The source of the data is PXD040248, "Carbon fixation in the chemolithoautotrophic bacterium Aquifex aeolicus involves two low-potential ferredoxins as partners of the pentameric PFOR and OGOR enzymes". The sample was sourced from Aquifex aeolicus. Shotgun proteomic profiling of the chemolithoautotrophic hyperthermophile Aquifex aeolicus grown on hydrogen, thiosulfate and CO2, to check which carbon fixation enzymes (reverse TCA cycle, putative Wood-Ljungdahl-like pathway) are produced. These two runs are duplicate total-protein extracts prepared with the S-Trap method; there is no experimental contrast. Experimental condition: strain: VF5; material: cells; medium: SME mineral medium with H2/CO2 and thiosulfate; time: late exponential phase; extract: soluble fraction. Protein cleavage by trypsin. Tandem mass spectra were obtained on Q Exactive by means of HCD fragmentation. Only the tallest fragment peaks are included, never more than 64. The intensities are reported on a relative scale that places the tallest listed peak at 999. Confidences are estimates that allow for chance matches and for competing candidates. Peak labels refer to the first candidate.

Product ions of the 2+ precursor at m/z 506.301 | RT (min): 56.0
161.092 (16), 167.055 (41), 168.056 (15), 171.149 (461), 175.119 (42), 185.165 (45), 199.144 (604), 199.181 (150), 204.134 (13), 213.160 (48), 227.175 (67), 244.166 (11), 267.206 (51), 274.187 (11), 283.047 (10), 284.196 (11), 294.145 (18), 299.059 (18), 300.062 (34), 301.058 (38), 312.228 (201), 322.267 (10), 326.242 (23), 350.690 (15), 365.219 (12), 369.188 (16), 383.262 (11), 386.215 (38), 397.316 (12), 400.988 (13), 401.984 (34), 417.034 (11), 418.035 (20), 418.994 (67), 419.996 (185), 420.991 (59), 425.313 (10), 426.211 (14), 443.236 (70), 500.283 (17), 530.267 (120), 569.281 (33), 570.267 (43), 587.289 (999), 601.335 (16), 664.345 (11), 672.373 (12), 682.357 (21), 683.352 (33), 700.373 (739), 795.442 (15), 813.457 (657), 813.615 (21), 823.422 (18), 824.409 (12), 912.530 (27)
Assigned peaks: 175.119 [y1 +R] | 386.215 [y3 +PN] | 443.236 [y4 +G] | 530.267 [y5 +S] | 587.289 [y6 +G] | 294.145 [y6 2+] | 700.373 [y7 +L] | 350.690 [y7 2+] | 813.457 [y8 +I] | 912.530 [y9 +V] | 199.144 [b2 +VV] | 312.228 [b3 +I] | 425.313 [b4 +L] | 369.188 [y3-NH3] | 426.211 [y4-NH3] | 569.281 [y6-H2O] | 570.267 [y6-NH3] | 682.357 [y7-H2O] | 683.352 [y7-NH3] | 795.442 [y8-H2O] | 171.149 [a2] | 397.316 [a4] | 185.165 [internal-VI-CO] | 199.181 [internal-IL-CO] | 213.160 [internal-VI] | 227.175 [internal-IL] | 284.196 [internal-ILG] | 326.242 [internal-VIL] | 383.262 [internal-VILG]
Leading candidate: VVILGSGPNR
Confidence: very high, 99%
Mods: none | Monoisotopic mass: 1010.5873 Da | Protein: Carbamoyl phosphate synthase large chain, C-terminal section (carB2, O67233) | Taxon: Aquifex aeolicus | Precursor neutral mass: 1010.587 Da